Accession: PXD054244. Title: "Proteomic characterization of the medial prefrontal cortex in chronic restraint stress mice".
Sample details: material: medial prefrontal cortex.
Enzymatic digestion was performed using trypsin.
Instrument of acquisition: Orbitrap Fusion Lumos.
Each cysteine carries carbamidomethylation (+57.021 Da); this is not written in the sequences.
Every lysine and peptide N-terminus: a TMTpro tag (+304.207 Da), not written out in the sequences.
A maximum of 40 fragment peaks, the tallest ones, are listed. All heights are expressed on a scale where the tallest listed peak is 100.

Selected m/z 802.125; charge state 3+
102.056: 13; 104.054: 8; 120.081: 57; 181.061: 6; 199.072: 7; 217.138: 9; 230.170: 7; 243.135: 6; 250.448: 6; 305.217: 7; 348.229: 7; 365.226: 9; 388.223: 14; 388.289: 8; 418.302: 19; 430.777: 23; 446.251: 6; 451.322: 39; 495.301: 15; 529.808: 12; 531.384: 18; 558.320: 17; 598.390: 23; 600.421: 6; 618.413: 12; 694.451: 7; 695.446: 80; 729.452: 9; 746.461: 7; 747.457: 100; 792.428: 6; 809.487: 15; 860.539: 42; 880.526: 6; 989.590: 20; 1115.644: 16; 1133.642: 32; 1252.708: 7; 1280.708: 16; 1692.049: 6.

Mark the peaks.
mz,ion
102.06,imm E
104.05,imm M
120.08,imm F
243.14,internal EI
305.22,tag ion
348.23,y3²⁺
418.30,b1
451.32,y1
531.38,b2
598.39,y2
618.41,b3
695.45,y3
729.45,b4-H2O
747.46,b4
809.49,y4
860.54,b5
880.53,y5
989.59,b6
1115.64,b8-H2O
1133.64,b8
1252.71,a9
1280.71,b9

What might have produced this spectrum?
ILSEIESGFMLANPFK (99%)